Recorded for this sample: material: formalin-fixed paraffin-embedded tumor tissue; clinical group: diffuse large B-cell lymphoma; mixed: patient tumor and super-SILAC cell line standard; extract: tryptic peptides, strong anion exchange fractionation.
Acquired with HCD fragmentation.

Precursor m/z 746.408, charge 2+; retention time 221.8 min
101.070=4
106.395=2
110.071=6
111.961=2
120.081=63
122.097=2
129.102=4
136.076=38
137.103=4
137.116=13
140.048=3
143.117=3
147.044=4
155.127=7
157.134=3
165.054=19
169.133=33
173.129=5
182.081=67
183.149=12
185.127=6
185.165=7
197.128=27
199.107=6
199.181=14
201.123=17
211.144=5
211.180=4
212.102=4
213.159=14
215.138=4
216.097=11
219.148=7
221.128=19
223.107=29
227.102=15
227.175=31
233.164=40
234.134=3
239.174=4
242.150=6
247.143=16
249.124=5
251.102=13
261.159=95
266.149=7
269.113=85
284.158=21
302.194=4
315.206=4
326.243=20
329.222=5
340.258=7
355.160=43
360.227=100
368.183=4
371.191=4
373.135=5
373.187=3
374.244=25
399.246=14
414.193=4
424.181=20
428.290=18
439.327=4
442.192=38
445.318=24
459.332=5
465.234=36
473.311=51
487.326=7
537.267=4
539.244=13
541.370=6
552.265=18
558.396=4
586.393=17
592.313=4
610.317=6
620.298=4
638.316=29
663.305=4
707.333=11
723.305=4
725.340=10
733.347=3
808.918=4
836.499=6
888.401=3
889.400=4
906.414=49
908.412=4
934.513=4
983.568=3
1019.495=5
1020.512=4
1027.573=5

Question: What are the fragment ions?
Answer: 182.08 y1 +Y | 269.11 y2 +S | 368.18 y3 +V | 465.23 y4 +P | 552.27 y5 +S | 906.41 y8 +PEQ | 1019.50 y9 +L | 261.16 b2 +LF | 360.23 b3 +V | 473.31 b4 +L | 586.39 b5 +L | 1027.57 b9 | 251.10 y2-H2O | 888.40 y8-H2O | 889.40 y8-NH3 | 233.16 a2 | 445.32 a4 | 558.40 a5 | 169.13 internal PV-CO | 183.15 internal LP-CO | 185.17 internal VL-CO | 197.13 internal PV | 199.11 internal PE-CO | 199.18 internal LL-CO | 211.14 internal LP | 213.16 internal VL | 216.10 internal QS | 219.15 internal FV-CO | 227.10 internal PE | 227.18 internal LL | 247.14 internal FV | 266.15 internal SPV-H2O | 284.16 internal SPV | 326.24 internal VLL | 355.16 internal PEQ | 371.19 internal SPVS | 442.19 internal PEQS | 539.24 internal PEQSP | 638.32 internal PEQSPV | 101.07 immonium Q | 120.08 immonium F | 136.08 immonium Y

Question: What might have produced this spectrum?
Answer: LFVLLPEQSPVSY (very high, 99%)

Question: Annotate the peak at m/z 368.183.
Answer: Peak m/z 368.183 -> y3: the last 3 residues (VSY), charge 1+.

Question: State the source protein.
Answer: Ubiquitin carboxyl-terminal hydrolase 47 (USP47, Q96K76), residues 824 to 836.

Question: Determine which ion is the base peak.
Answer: The peak at m/z 360.227 belongs to b3, i.e. the first 3 residues (LFV), charge 1+.

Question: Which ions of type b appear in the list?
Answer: b2, b3, b4, b5 and b9.